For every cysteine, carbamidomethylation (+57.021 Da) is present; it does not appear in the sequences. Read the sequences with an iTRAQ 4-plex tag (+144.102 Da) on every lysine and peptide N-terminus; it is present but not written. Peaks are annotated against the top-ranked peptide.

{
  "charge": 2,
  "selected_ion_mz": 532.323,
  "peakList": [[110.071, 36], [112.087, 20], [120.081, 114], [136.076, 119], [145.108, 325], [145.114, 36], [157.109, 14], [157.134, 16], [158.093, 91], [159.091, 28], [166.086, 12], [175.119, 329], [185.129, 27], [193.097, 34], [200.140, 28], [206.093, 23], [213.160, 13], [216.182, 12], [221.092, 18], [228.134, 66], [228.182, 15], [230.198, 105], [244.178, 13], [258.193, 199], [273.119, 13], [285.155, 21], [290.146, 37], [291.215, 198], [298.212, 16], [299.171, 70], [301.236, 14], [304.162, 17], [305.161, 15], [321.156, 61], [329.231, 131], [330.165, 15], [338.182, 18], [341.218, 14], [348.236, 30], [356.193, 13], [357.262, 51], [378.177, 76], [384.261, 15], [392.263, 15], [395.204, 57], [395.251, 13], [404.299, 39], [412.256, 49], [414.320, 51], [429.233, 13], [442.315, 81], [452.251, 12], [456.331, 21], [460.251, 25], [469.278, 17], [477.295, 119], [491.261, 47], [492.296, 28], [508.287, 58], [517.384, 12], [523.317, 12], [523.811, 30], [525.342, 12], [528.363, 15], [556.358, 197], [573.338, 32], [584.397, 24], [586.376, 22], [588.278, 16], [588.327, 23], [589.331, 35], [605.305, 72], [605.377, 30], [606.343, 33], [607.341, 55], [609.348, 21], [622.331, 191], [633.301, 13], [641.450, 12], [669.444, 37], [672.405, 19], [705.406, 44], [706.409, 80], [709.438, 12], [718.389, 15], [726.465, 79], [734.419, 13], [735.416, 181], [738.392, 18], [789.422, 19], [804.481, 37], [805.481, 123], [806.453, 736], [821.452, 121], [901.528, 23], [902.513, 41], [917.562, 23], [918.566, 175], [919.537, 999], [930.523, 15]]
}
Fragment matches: 112.087 imm R-NH3, 136.076 imm Y, 145.108 cleaved tag, 157.109 y(1)-H2O, 157.134 internal AI-CO, 158.093 y(1)-NH3, 175.119 y(1), 185.129 internal AI, 193.097 internal GY-CO, 200.140 internal IN-CO, 221.092 internal GY, 228.134 internal IN, 230.198 a(1), 258.193 b(1), 285.155 internal NLG, 299.171 internal AIN, 301.236 a(2), 321.156 y(2)-NH3, 329.231 b(2), 338.182 y(2), 341.218 internal INL, 378.177 y(3)-NH3, 395.204 y(3), 412.256 internal AINL, 414.320 a(3), 442.315 b(3), 491.261 y(4)-NH3, 508.287 y(4), 523.317 precursor-H2O++, 523.811 precursor-NH3++, 528.363 a(4), 556.358 b(4), 605.305 y(5)-NH3, 622.331 y(5), 641.450 a(5), 669.444 b(5), 709.438 b(6)-NH3, 718.389 y(6)-NH3, 726.465 b(6), 735.416 y(6), 789.422 y(7)-NH3, 806.453 y(7)
Putative IDs:
- LAINLGYR [secure]
Elemental formula: C46[13C]3H82N13[15N]O12
Monoisotopic mass: 1062.6308 Da
Intensity explained: 55%
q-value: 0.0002
Taxon: Mus musculus
Residues the ladder does not order: none

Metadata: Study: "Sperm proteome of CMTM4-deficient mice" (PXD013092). Sample: Mus musculus. Experimental condition: material: sperm; itraq mix: Cmtm4 knockout and wild type. enzyme=trypsin. MS used: Q Exactive.